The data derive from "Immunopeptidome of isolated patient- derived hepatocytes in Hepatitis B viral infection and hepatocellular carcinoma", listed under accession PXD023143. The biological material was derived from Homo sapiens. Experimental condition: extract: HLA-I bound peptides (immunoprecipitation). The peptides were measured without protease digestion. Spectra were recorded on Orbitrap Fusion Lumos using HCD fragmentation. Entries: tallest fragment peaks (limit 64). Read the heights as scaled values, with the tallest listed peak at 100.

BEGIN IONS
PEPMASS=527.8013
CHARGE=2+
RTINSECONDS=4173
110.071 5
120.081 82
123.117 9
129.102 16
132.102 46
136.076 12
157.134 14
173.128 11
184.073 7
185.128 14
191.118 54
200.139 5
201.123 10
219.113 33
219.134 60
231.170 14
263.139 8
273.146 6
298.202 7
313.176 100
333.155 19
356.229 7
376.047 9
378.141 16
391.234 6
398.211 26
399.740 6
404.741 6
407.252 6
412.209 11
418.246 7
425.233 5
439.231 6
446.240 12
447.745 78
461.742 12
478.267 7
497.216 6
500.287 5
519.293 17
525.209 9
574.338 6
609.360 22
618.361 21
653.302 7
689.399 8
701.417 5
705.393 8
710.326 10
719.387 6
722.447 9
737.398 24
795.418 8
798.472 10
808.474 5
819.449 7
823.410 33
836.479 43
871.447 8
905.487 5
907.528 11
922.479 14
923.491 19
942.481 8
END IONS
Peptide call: FANLKYVSL
Confidence: confident
Mods: none; Formula: C51H79N11O13; Precursor mass error: +2.1 ppm; Share of listed intensity explained: 44%; Source protein: UDP-N-acetylglucosamine transporter (SLC35A3, Q9Y2D2); Position in protein: 2-10; Protein's organism: Homo sapiens
Fragment ions: 120.081 -> imm. F, 132.102 -> y1, 136.076 -> imm. Y, 191.118 -> a2, 201.123 -> y2-H2O, 219.113 -> b2, 219.134 -> y2, 263.139 -> internal-YV, 333.155 -> b3, 356.229 -> internal-NLK, 391.234 -> internal-KYV, 418.246 -> a4, 446.240 -> b4, 478.267 -> internal-KYVS, 519.293 -> precursor-NH3^2+, 574.338 -> b5, 609.360 -> y5, 719.387 -> b6-H2O, 722.447 -> y6, 737.398 -> b6, 905.487 -> b8-H2O, 907.528 -> y8, 923.491 -> b8